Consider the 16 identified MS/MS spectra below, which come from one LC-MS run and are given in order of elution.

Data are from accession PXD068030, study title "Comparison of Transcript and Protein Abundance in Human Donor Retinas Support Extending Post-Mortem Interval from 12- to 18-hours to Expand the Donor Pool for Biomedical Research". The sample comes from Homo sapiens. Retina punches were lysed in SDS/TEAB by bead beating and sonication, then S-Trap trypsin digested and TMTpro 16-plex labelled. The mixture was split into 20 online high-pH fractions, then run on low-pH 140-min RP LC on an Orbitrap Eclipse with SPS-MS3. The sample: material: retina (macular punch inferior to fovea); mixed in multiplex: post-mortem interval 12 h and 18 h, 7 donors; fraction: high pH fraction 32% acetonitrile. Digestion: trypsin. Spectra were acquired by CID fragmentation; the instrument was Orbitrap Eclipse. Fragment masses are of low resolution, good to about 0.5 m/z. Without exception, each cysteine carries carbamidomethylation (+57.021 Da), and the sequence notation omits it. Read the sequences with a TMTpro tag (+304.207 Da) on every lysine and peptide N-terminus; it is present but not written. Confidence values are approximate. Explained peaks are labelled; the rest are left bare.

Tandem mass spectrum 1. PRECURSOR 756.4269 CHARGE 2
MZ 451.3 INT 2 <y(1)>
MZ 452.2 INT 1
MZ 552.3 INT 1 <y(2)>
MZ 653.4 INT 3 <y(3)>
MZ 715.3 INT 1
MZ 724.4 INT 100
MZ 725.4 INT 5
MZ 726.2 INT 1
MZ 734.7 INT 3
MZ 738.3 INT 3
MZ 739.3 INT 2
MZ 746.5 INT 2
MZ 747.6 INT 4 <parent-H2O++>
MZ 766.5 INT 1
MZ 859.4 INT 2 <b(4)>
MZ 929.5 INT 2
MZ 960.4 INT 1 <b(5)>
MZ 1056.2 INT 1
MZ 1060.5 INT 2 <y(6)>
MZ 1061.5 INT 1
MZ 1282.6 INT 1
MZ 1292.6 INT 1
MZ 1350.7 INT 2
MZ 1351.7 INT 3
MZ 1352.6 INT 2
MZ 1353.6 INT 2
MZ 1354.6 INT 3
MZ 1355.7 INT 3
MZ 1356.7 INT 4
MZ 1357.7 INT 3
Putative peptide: M[Oxidation]MYLTTK
Estimated confidence: 90%
Competing matches: nothing close
Taxon: Homo sapiens

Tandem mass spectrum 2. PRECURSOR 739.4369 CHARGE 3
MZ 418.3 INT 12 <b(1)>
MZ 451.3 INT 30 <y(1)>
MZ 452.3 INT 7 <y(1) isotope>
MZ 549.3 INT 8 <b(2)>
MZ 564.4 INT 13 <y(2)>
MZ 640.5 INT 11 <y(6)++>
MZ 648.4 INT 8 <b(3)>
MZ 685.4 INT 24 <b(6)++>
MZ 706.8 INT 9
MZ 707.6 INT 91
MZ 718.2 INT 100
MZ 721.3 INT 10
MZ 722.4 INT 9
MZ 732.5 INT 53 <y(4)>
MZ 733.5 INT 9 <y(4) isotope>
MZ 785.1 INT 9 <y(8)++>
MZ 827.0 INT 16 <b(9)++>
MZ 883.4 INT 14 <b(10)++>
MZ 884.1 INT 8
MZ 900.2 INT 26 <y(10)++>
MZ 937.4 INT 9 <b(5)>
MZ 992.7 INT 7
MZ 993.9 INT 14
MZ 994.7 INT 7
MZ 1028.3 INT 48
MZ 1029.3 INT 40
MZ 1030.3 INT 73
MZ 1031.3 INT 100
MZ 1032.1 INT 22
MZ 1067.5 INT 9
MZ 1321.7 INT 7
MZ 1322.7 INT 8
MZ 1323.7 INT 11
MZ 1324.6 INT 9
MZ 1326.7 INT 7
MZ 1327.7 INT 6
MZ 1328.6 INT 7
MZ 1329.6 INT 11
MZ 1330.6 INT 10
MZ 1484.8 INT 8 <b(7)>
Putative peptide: IMVCEKDPALK
Estimated confidence: 99%
Competing matches: nothing close
Taxon: Homo sapiens

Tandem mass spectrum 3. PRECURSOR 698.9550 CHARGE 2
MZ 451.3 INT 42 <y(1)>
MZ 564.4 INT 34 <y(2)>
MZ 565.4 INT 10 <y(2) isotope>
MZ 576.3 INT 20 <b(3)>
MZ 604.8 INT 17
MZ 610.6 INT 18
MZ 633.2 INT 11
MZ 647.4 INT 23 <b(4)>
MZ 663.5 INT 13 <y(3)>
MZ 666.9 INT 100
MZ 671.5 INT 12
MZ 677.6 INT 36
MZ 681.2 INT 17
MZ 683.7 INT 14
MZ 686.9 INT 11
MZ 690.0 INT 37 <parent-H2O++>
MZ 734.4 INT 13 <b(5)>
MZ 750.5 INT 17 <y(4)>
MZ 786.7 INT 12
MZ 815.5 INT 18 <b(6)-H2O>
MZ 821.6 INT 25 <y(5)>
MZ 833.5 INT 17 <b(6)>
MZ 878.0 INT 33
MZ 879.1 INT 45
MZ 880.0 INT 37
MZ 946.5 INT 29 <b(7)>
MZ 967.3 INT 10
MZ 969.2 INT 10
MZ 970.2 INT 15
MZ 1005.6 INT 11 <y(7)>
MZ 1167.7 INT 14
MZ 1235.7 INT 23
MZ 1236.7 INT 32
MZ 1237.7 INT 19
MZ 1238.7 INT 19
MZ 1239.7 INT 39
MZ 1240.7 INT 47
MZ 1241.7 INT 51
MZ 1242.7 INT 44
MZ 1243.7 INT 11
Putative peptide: SALASVIK
Estimated confidence: 99%
Competing matches: nothing close
Taxon: Homo sapiens

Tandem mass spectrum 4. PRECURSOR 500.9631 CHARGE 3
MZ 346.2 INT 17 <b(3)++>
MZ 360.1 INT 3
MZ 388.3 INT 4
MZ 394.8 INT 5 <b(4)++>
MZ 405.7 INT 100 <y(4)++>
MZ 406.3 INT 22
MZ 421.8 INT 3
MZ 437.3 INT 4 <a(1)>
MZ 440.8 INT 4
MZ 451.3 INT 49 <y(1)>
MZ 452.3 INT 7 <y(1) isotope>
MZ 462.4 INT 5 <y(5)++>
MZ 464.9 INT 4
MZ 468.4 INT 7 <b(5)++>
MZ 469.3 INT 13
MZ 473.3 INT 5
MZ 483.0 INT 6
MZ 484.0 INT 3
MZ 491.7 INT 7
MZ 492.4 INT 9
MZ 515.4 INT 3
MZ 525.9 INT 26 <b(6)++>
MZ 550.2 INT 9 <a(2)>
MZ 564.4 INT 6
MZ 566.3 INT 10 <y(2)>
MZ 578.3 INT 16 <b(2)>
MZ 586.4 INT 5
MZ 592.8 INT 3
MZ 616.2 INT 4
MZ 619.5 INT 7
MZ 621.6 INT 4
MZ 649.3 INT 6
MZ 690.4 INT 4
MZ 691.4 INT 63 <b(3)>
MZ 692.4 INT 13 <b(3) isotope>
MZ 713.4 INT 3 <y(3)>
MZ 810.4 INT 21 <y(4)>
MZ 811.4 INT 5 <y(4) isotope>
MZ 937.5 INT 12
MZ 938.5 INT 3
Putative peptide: CILPFDK
Estimated confidence: 99%
Competing matches: nothing close
Taxon: Homo sapiens

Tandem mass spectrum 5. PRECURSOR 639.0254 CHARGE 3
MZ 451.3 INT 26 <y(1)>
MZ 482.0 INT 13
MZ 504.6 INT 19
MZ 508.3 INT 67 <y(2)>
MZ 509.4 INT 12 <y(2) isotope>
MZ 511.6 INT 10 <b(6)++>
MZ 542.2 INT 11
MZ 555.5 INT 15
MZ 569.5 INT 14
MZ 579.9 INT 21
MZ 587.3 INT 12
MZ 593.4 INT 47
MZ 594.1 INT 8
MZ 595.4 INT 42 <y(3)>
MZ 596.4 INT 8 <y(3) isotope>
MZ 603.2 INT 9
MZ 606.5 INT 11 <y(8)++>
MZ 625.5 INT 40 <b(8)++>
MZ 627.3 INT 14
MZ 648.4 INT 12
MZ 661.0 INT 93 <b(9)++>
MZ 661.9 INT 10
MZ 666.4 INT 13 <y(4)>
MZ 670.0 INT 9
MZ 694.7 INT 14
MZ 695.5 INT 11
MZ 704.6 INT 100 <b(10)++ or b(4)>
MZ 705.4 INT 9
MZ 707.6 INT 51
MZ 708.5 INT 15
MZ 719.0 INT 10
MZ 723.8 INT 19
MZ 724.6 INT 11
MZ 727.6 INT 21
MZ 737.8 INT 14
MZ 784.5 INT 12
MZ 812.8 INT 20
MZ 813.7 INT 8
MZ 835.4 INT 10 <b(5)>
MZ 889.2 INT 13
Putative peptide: GQITMWDLASGK
Estimated confidence: 99%
Competing matches: nothing close
Taxon: Homo sapiens

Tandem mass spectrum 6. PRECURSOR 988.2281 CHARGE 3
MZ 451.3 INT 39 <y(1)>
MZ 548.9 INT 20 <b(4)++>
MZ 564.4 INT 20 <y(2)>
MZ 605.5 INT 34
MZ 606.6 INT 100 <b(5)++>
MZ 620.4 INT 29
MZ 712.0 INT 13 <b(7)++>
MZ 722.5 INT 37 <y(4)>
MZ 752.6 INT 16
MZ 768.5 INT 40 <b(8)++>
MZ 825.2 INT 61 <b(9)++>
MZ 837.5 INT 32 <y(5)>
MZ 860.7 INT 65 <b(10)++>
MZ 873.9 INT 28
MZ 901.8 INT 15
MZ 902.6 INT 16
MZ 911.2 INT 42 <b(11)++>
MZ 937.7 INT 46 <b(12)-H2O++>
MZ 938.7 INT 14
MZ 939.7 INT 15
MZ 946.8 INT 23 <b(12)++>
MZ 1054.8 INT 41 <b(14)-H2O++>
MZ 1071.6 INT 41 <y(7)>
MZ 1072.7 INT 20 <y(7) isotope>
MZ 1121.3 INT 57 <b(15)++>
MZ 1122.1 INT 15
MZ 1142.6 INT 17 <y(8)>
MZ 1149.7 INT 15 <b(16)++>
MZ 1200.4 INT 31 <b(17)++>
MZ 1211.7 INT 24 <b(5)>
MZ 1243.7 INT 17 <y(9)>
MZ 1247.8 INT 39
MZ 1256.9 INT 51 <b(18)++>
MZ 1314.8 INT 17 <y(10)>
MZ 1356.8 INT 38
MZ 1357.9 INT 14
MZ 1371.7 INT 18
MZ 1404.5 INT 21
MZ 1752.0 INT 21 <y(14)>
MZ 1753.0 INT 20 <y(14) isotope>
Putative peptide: FKPDDPNLLATASFDGTIK
Estimated confidence: 99%
Competing matches: nothing close
Taxon: Homo sapiens

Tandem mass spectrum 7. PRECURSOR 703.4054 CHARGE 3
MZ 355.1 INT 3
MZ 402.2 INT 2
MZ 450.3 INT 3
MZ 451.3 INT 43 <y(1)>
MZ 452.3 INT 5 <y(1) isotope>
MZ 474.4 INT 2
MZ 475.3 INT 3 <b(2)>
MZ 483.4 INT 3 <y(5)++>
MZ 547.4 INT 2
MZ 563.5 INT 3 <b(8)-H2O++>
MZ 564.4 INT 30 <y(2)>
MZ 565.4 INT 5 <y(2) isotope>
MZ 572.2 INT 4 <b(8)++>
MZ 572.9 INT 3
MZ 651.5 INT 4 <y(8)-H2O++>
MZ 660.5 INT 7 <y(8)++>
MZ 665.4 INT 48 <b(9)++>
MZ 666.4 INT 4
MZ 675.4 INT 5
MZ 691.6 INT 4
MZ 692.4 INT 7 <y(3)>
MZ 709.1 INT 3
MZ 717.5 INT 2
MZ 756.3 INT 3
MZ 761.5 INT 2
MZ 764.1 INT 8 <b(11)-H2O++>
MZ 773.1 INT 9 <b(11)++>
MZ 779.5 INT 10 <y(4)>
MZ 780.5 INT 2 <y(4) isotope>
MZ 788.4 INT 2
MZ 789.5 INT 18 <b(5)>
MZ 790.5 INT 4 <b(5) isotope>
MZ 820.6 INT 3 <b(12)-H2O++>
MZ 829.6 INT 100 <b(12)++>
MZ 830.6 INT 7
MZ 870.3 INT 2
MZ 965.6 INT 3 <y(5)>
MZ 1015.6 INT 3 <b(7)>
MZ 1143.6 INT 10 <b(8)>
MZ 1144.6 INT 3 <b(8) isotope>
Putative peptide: GISLNPEQWSQLK
Estimated confidence: 99%
Competing matches: nothing close
Taxon: Homo sapiens

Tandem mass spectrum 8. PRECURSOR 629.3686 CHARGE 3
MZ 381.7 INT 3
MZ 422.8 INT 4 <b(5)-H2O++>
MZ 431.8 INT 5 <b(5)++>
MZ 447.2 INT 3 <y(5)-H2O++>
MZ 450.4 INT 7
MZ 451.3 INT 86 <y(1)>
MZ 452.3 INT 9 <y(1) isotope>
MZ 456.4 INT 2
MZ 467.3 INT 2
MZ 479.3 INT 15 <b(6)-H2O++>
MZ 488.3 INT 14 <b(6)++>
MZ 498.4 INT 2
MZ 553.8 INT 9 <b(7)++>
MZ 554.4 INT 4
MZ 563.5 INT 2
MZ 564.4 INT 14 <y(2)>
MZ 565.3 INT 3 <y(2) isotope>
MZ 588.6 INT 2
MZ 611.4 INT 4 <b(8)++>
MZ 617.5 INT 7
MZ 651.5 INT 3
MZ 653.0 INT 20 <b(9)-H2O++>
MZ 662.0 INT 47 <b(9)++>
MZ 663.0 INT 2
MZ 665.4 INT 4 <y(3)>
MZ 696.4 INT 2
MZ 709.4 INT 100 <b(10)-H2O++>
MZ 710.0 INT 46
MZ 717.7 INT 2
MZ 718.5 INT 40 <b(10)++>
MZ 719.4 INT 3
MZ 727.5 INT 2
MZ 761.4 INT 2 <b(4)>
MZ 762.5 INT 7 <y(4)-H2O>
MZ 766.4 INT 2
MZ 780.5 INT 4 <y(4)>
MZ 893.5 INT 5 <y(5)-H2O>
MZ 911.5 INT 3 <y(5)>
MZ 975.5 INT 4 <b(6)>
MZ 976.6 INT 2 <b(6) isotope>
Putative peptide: NITQTLMDTLK
Estimated confidence: 99%
Competing matches: nothing close
Taxon: Homo sapiens

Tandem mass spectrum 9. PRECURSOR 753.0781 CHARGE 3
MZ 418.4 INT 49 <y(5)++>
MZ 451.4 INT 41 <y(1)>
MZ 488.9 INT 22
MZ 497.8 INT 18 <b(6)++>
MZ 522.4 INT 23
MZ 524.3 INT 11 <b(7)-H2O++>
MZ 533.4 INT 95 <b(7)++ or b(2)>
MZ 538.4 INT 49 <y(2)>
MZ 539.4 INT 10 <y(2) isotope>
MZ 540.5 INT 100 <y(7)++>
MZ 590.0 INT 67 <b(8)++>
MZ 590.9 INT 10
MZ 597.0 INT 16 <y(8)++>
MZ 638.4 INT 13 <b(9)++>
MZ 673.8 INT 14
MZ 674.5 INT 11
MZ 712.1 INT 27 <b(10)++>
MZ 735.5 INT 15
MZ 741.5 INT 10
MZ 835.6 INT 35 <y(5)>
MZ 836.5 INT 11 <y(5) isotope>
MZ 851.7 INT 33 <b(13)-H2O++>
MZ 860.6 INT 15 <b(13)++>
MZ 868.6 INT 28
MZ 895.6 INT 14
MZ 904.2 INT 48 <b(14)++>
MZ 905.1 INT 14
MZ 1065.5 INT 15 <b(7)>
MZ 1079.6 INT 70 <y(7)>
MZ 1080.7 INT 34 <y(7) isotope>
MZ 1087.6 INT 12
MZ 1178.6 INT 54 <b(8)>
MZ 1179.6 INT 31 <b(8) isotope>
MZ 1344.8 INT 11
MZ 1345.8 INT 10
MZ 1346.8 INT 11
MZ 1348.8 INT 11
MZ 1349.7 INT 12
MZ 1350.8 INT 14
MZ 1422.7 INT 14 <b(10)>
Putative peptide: MPDCSVALPFPSISK
Estimated confidence: 99%
Competing matches: nothing close
Taxon: Homo sapiens

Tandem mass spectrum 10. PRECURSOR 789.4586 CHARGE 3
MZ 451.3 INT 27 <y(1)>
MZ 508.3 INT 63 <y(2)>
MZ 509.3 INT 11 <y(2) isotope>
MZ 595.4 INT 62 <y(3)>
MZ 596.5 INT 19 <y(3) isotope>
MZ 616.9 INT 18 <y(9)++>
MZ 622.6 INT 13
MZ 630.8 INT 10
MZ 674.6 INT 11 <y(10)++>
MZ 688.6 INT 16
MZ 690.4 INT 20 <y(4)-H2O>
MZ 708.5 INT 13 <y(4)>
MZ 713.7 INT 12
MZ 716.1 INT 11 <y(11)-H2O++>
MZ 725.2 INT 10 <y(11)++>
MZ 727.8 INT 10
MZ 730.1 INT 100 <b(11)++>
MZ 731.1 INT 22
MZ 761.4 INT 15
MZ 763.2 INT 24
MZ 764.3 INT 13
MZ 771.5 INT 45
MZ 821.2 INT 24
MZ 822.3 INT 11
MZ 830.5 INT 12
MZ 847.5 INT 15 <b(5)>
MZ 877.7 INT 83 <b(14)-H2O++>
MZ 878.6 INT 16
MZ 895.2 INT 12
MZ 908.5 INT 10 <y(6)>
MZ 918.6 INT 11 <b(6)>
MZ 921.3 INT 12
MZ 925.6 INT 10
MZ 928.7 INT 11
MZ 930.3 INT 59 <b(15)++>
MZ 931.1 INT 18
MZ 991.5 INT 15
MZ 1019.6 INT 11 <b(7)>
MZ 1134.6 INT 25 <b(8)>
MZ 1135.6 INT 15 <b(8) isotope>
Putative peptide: CVVALATDPNILSLSGK
Estimated confidence: 99%
Competing matches: nothing close
Taxon: Homo sapiens

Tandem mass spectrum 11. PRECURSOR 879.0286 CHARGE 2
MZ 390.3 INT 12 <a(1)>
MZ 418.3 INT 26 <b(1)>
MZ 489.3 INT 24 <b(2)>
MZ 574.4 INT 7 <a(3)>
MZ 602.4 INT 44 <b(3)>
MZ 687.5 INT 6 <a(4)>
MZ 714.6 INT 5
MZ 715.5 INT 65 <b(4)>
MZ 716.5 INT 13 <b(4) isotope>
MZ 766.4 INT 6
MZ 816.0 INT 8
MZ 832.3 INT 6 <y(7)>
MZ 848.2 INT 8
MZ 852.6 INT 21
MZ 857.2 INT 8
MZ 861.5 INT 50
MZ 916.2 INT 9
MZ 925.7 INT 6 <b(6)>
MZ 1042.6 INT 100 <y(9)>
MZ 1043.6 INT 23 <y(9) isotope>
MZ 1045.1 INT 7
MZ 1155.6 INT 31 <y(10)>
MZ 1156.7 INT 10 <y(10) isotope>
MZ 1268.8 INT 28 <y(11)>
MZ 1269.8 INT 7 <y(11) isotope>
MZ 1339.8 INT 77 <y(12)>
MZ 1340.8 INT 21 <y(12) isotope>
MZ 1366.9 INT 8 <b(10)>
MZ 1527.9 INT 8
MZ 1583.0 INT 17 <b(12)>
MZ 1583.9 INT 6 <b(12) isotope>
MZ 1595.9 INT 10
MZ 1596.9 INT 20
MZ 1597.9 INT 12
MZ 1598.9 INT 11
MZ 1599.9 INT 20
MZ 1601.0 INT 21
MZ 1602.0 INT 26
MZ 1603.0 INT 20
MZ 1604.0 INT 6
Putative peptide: IALLPLLQAETDR
Estimated confidence: 99%
Competing matches: nothing close
Taxon: Homo sapiens

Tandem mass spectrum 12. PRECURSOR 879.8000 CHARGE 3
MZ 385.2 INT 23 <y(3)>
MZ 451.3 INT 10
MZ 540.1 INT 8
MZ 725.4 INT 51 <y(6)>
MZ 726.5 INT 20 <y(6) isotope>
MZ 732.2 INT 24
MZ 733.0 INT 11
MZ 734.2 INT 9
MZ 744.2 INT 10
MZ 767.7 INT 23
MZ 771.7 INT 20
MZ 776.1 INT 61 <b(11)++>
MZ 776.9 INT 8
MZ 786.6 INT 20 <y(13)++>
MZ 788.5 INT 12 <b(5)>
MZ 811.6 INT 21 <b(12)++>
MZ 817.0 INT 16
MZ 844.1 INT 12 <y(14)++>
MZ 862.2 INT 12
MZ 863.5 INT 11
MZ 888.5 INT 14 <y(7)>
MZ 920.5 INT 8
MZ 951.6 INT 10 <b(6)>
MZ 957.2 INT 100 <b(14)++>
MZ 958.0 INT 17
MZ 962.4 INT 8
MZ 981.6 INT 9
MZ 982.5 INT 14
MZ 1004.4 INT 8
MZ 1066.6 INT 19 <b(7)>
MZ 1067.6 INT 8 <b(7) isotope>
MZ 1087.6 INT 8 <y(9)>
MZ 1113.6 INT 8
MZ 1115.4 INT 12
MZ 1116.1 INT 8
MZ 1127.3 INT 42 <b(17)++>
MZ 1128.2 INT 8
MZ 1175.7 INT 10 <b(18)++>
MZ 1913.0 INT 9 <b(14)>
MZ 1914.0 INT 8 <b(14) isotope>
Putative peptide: ITIGVYDPCNLAQYPGWPLR
Estimated confidence: 90%
Competing matches: nothing close
Taxon: Homo sapiens

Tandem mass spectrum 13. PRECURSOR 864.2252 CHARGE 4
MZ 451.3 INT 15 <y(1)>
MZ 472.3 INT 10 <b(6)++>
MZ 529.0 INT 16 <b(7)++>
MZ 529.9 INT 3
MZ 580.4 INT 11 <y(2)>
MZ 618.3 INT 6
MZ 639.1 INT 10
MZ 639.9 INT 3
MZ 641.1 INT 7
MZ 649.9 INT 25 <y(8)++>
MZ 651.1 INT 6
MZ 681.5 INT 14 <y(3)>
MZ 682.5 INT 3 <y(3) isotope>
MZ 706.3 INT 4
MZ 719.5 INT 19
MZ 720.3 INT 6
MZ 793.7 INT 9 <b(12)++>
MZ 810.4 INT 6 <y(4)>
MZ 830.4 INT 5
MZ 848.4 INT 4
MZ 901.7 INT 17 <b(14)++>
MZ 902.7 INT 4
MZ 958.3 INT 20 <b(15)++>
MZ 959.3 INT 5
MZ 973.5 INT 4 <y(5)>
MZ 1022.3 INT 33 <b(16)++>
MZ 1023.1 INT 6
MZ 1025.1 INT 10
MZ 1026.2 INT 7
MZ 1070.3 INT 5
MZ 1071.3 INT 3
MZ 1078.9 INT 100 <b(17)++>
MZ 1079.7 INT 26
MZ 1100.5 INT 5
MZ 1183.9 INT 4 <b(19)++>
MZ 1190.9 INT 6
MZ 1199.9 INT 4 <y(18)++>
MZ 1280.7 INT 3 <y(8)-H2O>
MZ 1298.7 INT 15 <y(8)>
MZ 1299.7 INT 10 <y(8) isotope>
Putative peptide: VLHAAFIPFGDITDIQIPLDYETEK
Estimated confidence: 99%
Competing matches: nothing close
Taxon: Homo sapiens

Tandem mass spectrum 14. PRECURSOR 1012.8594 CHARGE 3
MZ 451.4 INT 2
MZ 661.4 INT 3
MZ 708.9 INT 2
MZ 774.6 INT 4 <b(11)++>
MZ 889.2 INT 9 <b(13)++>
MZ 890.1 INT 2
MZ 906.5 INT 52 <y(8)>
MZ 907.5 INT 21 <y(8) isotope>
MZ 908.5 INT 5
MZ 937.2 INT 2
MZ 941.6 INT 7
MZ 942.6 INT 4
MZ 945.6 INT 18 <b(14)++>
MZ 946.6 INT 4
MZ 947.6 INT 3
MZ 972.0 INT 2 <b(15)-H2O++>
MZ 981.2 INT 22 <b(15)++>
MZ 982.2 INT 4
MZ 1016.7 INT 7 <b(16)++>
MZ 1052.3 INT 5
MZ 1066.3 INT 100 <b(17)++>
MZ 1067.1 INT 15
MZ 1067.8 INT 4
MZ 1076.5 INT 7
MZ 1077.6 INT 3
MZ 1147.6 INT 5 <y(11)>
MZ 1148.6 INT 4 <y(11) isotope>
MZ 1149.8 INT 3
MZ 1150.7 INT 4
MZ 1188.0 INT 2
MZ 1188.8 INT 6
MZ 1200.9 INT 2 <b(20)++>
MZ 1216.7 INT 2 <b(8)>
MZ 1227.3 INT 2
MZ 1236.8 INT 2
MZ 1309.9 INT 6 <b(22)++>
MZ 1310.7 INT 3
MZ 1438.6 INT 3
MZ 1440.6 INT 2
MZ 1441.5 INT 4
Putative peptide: HSQDLAFLSMLNDIAAVPATAM[Oxidation]PFR
Estimated confidence: 90%
Competing matches: nothing close
Taxon: Homo sapiens

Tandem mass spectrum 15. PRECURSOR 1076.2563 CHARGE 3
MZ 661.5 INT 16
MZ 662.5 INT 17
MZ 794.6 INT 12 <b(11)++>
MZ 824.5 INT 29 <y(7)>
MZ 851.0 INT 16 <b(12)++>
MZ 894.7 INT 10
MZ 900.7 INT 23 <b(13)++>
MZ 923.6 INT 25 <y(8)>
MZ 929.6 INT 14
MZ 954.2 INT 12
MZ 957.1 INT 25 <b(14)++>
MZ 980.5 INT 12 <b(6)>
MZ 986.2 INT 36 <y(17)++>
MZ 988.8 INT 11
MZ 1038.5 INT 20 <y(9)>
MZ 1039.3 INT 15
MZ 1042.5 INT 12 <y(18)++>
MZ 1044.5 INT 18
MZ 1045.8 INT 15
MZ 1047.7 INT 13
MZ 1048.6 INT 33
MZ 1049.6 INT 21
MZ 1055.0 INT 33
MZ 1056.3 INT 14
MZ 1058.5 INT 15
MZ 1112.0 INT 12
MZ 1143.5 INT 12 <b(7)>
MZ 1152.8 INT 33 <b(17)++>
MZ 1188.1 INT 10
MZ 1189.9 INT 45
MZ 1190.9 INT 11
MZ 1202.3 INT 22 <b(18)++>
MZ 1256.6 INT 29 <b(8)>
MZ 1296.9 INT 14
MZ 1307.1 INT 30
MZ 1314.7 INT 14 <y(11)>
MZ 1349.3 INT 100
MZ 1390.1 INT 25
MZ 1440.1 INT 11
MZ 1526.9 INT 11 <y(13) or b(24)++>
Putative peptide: SVTICDYLPPHLVIYIDVPVPEVQR
Estimated confidence: 90%
Competing matches: nothing close
Taxon: Homo sapiens

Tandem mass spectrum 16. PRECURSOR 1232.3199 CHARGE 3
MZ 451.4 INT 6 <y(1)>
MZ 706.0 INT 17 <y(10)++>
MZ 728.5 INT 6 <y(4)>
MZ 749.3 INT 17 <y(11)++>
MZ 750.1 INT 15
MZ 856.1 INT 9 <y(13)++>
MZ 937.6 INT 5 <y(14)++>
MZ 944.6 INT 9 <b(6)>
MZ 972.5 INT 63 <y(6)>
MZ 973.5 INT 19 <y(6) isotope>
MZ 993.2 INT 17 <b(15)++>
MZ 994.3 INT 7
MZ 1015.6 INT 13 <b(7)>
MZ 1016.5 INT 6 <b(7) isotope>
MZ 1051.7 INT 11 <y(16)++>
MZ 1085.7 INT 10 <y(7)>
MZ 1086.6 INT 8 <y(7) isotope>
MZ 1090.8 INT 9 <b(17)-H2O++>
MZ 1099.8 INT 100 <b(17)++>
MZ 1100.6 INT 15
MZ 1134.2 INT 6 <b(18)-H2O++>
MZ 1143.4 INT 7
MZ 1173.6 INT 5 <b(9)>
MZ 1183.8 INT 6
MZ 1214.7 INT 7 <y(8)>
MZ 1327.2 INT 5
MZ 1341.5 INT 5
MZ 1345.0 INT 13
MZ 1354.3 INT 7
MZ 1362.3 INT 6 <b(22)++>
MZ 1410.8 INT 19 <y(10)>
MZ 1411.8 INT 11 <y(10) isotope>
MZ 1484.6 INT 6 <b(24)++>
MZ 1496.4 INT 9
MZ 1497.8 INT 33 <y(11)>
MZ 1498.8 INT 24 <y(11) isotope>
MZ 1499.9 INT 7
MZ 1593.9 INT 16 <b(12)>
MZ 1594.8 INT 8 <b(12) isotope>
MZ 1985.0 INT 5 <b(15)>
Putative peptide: VVAELQAGTCFINNYNVSPVELPFGGYK
Estimated confidence: 99%
Competing matches: nothing close
Taxon: Homo sapiens